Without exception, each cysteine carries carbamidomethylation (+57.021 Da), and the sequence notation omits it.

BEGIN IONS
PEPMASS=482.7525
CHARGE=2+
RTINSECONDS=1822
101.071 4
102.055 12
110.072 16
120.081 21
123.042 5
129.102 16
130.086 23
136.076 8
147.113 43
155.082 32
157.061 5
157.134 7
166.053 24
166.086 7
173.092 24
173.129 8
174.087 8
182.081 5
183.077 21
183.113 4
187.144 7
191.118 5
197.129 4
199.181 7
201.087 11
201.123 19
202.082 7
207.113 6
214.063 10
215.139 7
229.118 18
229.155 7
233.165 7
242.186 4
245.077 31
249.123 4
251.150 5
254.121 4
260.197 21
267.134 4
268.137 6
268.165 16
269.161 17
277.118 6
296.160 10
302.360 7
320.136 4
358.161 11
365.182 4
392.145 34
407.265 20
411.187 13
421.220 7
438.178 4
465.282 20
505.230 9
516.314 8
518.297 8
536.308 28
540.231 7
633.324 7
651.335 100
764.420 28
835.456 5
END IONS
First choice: EAIDEFIK (0.99)
PTMs: none; Theoretical neutral mass: 963.4913 Da; Error: -0.9 ppm; Observed mass: 963.490 Da; Order not shown by the fragments: none
What each peak is:
102.06: a1
120.08: F immonium
129.10: y1-H2O
130.09: y1-NH3
147.11: y1
173.09: a2
183.08: b2-H2O
201.09: b2
201.12: internal ID-CO
229.12: internal ID
242.19: y2-H2O
245.08: internal DE
249.12: internal EF-CO
260.20: y2
277.12: internal EF
296.16: b3-H2O
358.16: internal IDE
392.15: internal DEF
407.27: y3
411.19: b4-H2O
505.23: internal IDEF
518.30: y4-H2O
536.31: y4
540.23: b5-H2O
633.32: y5-H2O
651.34: y5
764.42: y6
835.46: y7

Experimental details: The specimen is from Legionella pneumophila. For digestion, trypsin was used. The spectra come from Q Exactive, and fragmentation was by HCD.